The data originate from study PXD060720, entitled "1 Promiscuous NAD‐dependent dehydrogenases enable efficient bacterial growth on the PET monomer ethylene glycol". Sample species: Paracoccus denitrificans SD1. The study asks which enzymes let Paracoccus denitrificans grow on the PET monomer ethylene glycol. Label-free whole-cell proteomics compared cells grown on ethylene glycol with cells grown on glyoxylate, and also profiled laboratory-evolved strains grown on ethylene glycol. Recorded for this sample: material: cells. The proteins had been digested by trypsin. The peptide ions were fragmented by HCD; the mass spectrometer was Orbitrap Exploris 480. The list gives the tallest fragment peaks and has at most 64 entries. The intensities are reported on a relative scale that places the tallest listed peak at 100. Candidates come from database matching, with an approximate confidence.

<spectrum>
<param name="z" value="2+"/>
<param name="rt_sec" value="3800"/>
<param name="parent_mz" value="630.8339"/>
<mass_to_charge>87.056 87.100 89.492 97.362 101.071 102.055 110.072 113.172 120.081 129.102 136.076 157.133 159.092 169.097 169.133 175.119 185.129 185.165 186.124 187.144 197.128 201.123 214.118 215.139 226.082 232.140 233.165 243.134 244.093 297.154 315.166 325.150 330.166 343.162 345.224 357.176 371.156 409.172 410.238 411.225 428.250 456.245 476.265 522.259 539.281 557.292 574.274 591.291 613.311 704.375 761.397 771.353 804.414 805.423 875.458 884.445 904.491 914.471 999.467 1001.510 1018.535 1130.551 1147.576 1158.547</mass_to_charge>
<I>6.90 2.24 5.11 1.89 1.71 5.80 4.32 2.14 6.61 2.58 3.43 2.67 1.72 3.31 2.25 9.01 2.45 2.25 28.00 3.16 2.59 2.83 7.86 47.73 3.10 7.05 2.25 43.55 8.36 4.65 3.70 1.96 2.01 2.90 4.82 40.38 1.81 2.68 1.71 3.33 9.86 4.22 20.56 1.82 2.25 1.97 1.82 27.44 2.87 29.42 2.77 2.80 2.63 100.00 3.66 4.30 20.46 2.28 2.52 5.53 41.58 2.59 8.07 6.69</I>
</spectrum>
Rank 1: LENVTIDMLGR
Probability: 99%
Mods: none
Calculated mass: 1259.6544 Da
Mass error: -0.9 ppm
Share of listed intensity explained: 84%
Bonds covered: 10 of 10
Protein match: Chaperonin GroEL (groEL1, A1B877)
Species: Paracoccus denitrificans
Residues the ladder does not order: none
Peak identities: y1 at 175.119; y2 at 232.140; y3 at 345.224; y4 at 476.265; y5 at 591.291; y6 at 704.375; y7 at 805.423; y8 at 904.491; y9 at 1018.535; y10 at 1147.576; b2 at 243.134; b3 at 357.176; b4 at 456.245; b5 at 557.292; y9-NH3 at 1001.510; y10-NH3 at 1130.551; b5-H2O at 539.281; a2 at 215.139; a4 at 428.250; int NV-CO at 186.124; int VT at 201.123; int NV at 214.118; int EN-H2O at 226.082; int EN at 244.093; int NVT-H2O at 297.154; int NVT at 315.166; int ENV-H2O at 325.150; int TID at 330.166; int ENV at 343.162; imm N at 87.056; imm E at 102.055